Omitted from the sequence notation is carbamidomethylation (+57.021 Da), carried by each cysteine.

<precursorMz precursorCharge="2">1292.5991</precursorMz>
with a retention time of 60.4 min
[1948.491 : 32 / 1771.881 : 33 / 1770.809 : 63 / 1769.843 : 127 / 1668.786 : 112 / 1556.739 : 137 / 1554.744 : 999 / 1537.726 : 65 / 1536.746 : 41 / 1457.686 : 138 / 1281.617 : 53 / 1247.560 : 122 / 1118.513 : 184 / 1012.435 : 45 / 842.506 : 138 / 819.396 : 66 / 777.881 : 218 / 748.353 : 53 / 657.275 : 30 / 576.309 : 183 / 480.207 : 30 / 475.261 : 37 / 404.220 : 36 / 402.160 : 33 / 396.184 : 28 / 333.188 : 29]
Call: SEGQLNGETNPPIEGNQAGDTAASAR (very high)
Molecular formula: C103H166N34O44 | Precursor mass error: +1.5 ppm | Cleavages seen: 13 of 25 | Protein match: Protein SON (Son, Q9QX47) | Residues: 29-54 | Organism: Mus musculus | Neutral mass: 2583.184 Da | Order not fixed by the main ion series: S1-Q4, L5-E8, P12-I13, G15-Q17, G19-D20, S24-R26
Fragment annotation:
[1948.491 : 32 unassigned / 1771.881 : 33 unassigned / 1770.809 : 63 unassigned / 1769.843 : 127 y18 / 1668.786 : 112 y17 / 1556.739 : 137 unassigned / 1554.744 : 999 y16 / 1537.726 : 65 y16-17 / 1536.746 : 41 y16-18 / 1457.686 : 138 y15 / 1281.617 : 53 unassigned / 1247.560 : 122 y13 / 1118.513 : 184 y12 / 1012.435 : 45 b10-18 / 842.506 : 138 unassigned / 819.396 : 66 y9 / 777.881 : 218 y16^2+ / 748.353 : 53 y8 / 657.275 : 30 unassigned / 576.309 : 183 y6 / 480.207 : 30 unassigned / 475.261 : 37 y5 / 404.220 : 36 y4 / 402.160 : 33 b4 / 396.184 : 28 unassigned / 333.188 : 29 y3]

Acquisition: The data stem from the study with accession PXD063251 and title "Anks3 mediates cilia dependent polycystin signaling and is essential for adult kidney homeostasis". The sample derives from Mus musculus. The study asks how Anks3 mediates cilia-dependent polycystin signaling in the kidney. Anks3 was immunoprecipitated from primary kidney cell cultures of an inducible Pkd1 conditional mouse line, with (Pkd1 knockout) or without (wild type) in vitro doxycycline induction, three mice each. The Anks3 interactors and phosphorylation changes were compared by label-free proteomics. Recorded for this sample: strain: Pkd1 flox/flox; Pax8rtTA; TetOCre; material: primary kidney cell culture; extract: anti-Anks3 immunoprecipitate, 75 kDa gel band. Cleaved with trypsin. Instrument of acquisition: Q Exactive Plus.